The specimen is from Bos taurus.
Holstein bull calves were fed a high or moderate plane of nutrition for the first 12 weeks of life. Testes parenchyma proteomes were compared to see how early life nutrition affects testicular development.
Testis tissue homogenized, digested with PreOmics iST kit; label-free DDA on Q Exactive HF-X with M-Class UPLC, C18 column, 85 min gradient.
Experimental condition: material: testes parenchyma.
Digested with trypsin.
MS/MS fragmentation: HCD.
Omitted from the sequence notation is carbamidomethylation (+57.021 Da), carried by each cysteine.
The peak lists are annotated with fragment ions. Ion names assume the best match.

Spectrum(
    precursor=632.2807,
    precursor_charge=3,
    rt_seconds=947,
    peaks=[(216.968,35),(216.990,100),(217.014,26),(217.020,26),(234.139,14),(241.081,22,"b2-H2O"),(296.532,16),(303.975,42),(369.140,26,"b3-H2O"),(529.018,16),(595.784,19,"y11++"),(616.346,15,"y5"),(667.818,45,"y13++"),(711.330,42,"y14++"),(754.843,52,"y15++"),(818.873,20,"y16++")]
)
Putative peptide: EEQSSGSAETGSEDRTPK - 90%
Modified residues: none
Elemental formula: C73H119N23O36
Theoretical neutral mass: 1893.8188 Da
Share of listed intensity explained: 47%
Backbone bonds with an ion: 6 of 17
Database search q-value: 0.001
Protein: Mitochondrial poly(A) polymerase (MTPAP, F1MSM5)
Residues: 42-59
Measured neutral mass: 1893.820 Da